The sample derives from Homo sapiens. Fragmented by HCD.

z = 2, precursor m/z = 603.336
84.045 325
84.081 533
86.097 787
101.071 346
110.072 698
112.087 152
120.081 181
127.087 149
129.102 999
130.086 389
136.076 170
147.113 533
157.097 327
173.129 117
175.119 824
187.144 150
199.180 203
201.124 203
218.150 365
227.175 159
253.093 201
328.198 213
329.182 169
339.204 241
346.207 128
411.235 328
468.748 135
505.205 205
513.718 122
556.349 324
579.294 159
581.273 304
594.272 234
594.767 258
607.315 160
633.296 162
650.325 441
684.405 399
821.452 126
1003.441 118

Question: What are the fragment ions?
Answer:
147.113: y1
218.150: y2
346.207: y3
556.349: y5
684.405: y7
411.235: y8^2+
468.748: y9^2+
157.097: b1
579.294: b5
650.325: b6
130.086: y1-17
201.124: y2-17
328.198: y3-18
329.182: y3-17
129.102: a1
253.093: internal DH
339.204: internal PIQ
84.045: immonium Q-17
84.081: immonium K-17
86.097: immonium L/I
101.071: immonium Q
110.072: immonium H

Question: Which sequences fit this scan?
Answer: [+43.0058]-LLDHGAPIQAK, 99%

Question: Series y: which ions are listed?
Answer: y1, y2, y3, y5, y7, y8 and y9.

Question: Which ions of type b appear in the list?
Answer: b1, b5 and b6.

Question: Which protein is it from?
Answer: Ankyrin-1 (ANK1, P16157), residues 291 to 301.

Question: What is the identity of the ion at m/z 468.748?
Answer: The peak at m/z 468.748 is the ion y9^2+, which here means the last 9 residues (DHGAPIQAK), charge 2+.